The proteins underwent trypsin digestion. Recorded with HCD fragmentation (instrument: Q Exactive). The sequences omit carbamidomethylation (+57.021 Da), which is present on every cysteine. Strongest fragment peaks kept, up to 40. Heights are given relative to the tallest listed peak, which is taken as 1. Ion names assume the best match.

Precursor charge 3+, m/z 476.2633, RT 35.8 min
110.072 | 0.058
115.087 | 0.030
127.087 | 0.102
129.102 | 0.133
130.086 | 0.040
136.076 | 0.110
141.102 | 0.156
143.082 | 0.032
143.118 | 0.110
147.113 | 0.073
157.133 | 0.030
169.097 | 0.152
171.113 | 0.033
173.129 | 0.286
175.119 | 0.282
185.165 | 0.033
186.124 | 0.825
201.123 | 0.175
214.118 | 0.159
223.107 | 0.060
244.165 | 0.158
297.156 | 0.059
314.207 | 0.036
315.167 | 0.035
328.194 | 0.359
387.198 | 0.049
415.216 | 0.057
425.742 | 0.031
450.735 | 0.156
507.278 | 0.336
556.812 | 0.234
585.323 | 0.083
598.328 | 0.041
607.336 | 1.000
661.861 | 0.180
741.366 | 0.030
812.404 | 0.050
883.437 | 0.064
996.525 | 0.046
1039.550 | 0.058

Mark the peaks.
115.087 -> internal-AA-CO, 143.082 -> internal-AA, 173.129 -> internal-VT-CO, 175.119 -> y1, 186.124 -> a2, 201.123 -> internal-VT, 214.118 -> b2, 297.156 -> b3-H2O, 314.207 -> internal-TVL, 315.167 -> b3, 387.198 -> y3, 415.216 -> y7^2, 450.735 -> y8^2, 507.278 -> y9^2, 556.812 -> y10^2, 598.328 -> y11-H2O^2, 607.336 -> y11^2, 741.366 -> y6-NH3, 812.404 -> y7-NH3, 883.437 -> y8-NH3, 996.525 -> y9-NH3

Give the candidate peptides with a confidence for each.
NVTVLAATNRPDR
Estimated confidence: 99%